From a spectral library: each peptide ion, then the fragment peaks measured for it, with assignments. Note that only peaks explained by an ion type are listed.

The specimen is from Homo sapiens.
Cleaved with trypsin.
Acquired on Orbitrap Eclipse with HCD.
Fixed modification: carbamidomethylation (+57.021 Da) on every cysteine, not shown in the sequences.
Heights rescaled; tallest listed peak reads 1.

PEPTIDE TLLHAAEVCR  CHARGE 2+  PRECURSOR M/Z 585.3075
705.333 (1.000) = y6
421.699 (0.592) = y7^2+
842.388 (0.516) = y7
634.296 (0.460) = y5
187.144 (0.335) = a2
175.119 (0.306) = y1
478.243 (0.259) = y8^2+
955.481 (0.220) = y8
215.138 (0.215) = b2
251.150 (0.211) = internal LH
434.220 (0.095) = y3
563.269 (0.090) = y4
Reliability: almost certain, 99%